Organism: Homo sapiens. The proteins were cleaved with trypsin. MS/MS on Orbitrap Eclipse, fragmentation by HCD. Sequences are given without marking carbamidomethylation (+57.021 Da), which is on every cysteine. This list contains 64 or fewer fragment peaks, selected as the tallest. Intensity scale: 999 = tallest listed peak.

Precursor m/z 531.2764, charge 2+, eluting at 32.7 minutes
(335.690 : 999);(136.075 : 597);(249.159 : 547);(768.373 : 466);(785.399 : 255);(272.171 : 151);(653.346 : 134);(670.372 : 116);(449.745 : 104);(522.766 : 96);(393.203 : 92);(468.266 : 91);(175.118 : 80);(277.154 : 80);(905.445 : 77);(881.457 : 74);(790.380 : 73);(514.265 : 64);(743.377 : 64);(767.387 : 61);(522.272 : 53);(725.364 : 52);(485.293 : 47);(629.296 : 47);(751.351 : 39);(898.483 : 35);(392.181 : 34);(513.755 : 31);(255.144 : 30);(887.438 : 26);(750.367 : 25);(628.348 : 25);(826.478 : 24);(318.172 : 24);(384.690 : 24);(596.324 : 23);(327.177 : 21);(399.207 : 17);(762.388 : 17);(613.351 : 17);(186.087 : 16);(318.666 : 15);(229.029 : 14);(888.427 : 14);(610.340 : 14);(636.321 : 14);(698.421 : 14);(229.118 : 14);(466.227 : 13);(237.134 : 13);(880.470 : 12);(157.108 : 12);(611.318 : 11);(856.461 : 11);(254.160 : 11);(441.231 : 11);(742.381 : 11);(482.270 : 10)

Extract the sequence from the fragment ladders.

For precursor m/z 531.2764 and charge 2+: neutral mass 1060.538 Da.

y ladder (C-terminus first), start = water + proton (19.018):
y1 175.118: +156.100 = R
y2 272.171: +97.053 = P
y4 485.293: +213.122 = possibly G + R, or N + V
y5 613.351: +128.058 = Q
y6 670.372: +57.021 = G
y7 785.399: +115.027 = D
y8 898.483: +113.084 = L/I
Step from the last y ion to MH+: 163.06 = Y

b series, read from the N-terminus, beginning at a proton (1.007):
b2 277.154: +276.147 = possibly L/I + Y
b3 392.181: +115.027 = D
b? 790.380: +398.199 = an unread stretch
b? 887.438: +97.058 = P
Mass difference, last b ion to MH+ minus H2O: 156.10 = R

The steps fix YLDGQ[213.122 Da]PR, where a mass stands for residues that they leave open. Mass does not tell L from I, so L stands for either.

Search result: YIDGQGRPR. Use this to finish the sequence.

213.122: GR, 213.123 by calculation
The whole peptide comes to 1060.541 Da, against 1060.538 measured.

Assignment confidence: almost certain
Labelled peaks: 175.118 [y1+ +R], 272.171 [y2+ +P], 485.293 [y4+ +GR], 613.351 [y5+ +Q], 670.372 [y6+ +G], 335.690 [y6++], 785.399 [y7+ +D], 393.203 [y7++], 898.483 [y8+ +I], 449.745 [y8++], 277.154 [b2+ +YI], 392.181 [b3+ +D], 790.380 [b7+], 887.438 [b8+ +P], 157.108 [y1-H2O+], 254.160 [y2-H2O+], 255.144 [y2-NH3+], 468.266 [y4-NH3+], 596.324 [y5-NH3+], 653.346 [y6-NH3+], 327.177 [y6-NH3++], 767.387 [y7-H2O+], 768.373 [y7-NH3+], 384.690 [y7-NH3++], 880.470 [y8-H2O+], 881.457 [y8-NH3+], 441.231 [y8-NH3++], 249.159 [a2+], 762.388 [a7+], 522.272 [p-H2O++], 522.766 [p-NH3++], 186.087 [internal-GQ], 229.118 [internal-ID], 399.207 [internal-GQGR], 136.075 [immonium Y]